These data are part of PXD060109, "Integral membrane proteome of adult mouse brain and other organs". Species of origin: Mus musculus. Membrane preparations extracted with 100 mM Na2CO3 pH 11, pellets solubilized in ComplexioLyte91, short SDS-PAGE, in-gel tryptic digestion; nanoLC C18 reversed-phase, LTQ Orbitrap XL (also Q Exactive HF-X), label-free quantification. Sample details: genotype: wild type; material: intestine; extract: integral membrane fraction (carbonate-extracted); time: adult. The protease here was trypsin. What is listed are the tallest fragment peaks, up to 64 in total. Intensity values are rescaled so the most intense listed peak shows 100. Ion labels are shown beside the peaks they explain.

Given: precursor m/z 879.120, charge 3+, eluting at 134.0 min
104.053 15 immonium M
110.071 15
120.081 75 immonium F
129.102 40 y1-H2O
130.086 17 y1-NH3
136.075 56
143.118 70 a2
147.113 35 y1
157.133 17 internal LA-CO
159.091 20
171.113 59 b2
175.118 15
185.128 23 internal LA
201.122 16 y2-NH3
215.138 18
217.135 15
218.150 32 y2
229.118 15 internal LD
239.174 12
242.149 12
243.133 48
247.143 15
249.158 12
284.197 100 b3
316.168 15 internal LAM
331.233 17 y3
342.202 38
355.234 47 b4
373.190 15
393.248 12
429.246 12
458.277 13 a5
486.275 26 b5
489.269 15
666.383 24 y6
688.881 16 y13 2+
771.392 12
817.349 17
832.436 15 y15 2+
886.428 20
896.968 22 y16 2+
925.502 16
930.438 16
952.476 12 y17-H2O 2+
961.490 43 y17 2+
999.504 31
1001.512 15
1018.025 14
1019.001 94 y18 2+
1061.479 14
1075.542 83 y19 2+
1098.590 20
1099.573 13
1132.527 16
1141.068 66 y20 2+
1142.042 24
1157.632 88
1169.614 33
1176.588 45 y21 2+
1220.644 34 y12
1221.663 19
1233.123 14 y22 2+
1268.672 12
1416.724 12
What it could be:
  GILAMLDEEC(pam)LRPGVVSDSTFLAK [70%]